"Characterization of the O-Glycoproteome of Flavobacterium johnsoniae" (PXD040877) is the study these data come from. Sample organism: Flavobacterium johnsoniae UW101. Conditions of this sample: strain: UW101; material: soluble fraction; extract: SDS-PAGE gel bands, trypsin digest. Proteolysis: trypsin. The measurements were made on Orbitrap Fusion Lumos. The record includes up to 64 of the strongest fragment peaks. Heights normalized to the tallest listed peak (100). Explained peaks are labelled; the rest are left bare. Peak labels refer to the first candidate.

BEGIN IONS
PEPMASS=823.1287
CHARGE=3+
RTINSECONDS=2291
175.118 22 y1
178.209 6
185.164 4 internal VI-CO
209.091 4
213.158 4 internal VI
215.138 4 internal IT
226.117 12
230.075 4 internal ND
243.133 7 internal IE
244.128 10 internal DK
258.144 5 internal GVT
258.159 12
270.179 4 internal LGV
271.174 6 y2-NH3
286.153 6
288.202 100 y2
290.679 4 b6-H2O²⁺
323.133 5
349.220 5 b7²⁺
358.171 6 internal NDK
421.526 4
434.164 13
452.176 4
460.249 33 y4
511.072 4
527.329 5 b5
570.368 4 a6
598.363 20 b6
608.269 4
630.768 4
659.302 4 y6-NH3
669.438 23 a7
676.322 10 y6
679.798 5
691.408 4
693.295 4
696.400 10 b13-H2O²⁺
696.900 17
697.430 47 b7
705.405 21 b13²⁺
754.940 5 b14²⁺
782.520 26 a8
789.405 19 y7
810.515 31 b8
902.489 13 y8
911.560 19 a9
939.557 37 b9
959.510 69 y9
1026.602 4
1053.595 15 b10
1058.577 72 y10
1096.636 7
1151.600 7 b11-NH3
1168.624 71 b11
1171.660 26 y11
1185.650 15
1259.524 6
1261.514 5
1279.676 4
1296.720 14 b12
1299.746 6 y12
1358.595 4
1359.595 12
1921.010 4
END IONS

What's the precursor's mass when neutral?
Computed: 2466.364 Da. Method: (m/z − 1.00728) × 3.

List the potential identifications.
1) RLGVTAVIENDKIVGIITDGDIR (prob. 0.99)

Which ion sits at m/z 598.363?
The peak at m/z 598.363 is the ion b6, which here means the first 6 residues (RLGVTA), charge 1+.

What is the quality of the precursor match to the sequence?
By calculation the m/z is 823.1341, which means an error of -6.6 ppm.

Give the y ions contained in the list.
y1, y2, y4, y6, y7, y8, y9, y10, y11 and y12.